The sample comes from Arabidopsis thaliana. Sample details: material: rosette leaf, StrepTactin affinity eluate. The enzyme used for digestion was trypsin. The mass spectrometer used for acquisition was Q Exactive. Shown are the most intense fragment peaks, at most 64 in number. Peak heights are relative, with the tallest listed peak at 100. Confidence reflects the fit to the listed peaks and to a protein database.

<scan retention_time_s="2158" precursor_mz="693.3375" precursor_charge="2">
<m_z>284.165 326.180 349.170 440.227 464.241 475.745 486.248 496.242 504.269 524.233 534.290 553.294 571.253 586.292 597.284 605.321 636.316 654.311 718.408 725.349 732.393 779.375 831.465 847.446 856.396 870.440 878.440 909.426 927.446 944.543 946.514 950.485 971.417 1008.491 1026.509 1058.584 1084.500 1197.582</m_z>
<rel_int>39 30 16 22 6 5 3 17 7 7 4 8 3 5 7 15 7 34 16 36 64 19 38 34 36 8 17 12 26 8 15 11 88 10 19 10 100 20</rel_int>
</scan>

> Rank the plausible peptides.
STILDMAGTFSDK
Chance of being right: 0.99

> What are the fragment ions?
mz,ion
1084.500,y10
971.417,y9
284.165,b3-H2O
725.349,y7
856.396,y8
654.311,y6
1197.582,y11
496.242,y4
349.170,y3
597.284,y5

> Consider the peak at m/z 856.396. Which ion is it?
Ion: y8. m/z: 856.396. Corresponds to the last 8 residues (MAGTFSDK), charge 1+.